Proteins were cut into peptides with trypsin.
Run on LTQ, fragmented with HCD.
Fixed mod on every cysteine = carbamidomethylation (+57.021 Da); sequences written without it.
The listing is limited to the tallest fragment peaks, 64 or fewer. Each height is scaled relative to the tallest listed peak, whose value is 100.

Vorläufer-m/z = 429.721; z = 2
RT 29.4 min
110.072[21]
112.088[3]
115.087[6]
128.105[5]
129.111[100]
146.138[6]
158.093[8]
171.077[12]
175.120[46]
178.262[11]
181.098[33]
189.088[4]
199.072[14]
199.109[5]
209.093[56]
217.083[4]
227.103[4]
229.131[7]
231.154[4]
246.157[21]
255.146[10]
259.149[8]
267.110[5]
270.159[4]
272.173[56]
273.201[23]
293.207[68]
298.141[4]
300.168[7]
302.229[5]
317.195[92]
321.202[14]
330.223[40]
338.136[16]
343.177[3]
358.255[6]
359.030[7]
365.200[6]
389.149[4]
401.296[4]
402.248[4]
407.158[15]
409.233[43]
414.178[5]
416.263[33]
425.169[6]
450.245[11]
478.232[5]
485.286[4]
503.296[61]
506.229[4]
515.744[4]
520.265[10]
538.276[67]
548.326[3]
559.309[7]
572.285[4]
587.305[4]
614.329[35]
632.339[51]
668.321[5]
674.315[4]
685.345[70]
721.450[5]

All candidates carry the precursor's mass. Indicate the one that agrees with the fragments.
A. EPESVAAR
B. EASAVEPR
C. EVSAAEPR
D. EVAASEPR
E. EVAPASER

Answer: A

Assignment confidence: 99%
Labelled peaks:
175.12,y1 +R
246.16,y2 +A
317.20,y3 +A
416.26,y4 +V
503.30,y5 +S
632.34,y6 +E
365.20,y7++ +P
227.10,b2 +EP
158.09,y1-NH3
229.13,y2-NH3
300.17,y3-NH3
485.29,y5-H2O
614.33,y6-H2O
209.09,b2-H2O
338.14,b3-H2O
425.17,b4-H2O
199.11,a2
112.09,imm. R-NH3